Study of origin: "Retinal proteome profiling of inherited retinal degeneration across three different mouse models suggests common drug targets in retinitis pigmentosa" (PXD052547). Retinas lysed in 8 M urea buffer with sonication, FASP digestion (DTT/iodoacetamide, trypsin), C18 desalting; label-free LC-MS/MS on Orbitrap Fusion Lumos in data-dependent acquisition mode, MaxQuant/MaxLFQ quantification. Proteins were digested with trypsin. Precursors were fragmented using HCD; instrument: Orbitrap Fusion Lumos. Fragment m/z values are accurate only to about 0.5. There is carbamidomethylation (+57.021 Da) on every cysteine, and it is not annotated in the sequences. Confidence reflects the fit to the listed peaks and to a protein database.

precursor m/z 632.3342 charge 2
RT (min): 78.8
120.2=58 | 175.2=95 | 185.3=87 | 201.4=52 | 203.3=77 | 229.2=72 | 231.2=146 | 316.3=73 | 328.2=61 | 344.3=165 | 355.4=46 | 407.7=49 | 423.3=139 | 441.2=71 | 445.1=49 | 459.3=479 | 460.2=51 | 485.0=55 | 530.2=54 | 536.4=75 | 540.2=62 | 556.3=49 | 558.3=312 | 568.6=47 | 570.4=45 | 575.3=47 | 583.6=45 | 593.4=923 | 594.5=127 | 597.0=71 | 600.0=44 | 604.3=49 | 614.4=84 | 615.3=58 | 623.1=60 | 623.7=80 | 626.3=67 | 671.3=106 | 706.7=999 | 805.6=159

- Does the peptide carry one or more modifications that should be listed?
  The answer is no.

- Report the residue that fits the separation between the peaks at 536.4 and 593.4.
  Difference 57.0, in line with glycine (G) (residue mass 57.0).

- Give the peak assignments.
  175.2 -> y(1) | 423.3 -> y(3) | 536.4 -> y(4) | 593.4 -> y(5) | 706.7 -> y(6) | 805.6 -> y(7) | 231.2 -> b(2) | 344.3 -> b(3) | 459.3 -> b(4) | 558.3 -> b(5) | 671.3 -> b(6) | 441.2 -> b(4)-H2O | 203.3 -> a(2) | 316.3 -> a(3) | 120.2 -> imm(F) | 460.2 -> b(4) M+1 | 594.5 -> y(5) M+1

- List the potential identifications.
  {"DDLDVIGLTFR": "99%"}

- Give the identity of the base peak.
  m/z 706.7 is y(6): the last 6 residues (IGLTFR), charge 1+.

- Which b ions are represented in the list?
  b2, b3, b4, b5 and b6.

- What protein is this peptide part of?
  Arrestin-C (Arr3, Q9EQP6), residues 62 to 72.

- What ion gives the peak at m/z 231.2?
  For m/z 231.2, the assignment is b(2): the first 2 residues (DD), charge 1+.